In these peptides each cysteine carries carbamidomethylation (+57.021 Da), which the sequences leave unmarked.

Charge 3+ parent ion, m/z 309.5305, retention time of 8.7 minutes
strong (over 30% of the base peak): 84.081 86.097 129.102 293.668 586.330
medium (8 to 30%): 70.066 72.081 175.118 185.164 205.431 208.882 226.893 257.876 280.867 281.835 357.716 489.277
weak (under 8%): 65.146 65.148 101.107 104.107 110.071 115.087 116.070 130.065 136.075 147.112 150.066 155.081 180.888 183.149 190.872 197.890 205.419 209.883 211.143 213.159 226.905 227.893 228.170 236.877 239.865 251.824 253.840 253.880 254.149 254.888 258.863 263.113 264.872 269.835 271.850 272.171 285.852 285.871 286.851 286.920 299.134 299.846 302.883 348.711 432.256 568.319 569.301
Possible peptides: {"LVKPGGSLR": "near certain"}
Modifications: none
Monoisotopic mass: 925.5709 Da
Precursor error: -1.3 ppm
Matched intensity: 55%
Bond coverage: 5 of 8
From protein: Igh protein (Igh, Q91XE1)
Observed mass: 925.570 Da
Peptide ends: one end was not made by the enzyme
Order not shown by the fragments: L1-V2, G6-L8
Assignments:
immonium P 70.066
immonium V 72.081
immonium K-NH3 84.081
immonium L/I 86.097
immonium K 101.107
int. PG 155.081
y1 175.118
a2 185.164
b4-NH3^2+ 211.143
b2 213.159
int. VK 228.170
y6^2+ 293.668
int. PGGS 299.134
y7-H2O^2+ 348.711
y7^2+ 357.716
y4 432.256
y5 489.277
y6-H2O 568.319
y6-NH3 569.301
y6 586.330

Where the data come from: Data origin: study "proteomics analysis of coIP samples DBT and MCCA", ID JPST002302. The sample was taken from Mus musculus. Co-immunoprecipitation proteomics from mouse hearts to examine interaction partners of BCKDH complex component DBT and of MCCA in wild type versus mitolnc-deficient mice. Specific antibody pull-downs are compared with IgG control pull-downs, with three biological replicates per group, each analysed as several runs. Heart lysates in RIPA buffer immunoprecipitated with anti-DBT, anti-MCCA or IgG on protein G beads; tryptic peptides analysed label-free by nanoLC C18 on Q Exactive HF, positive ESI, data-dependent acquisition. Conditions of this sample: genotype: wild type; treatment: IgG control pull-down. The digest was prepared with trypsin. Method used for fragmentation: HCD.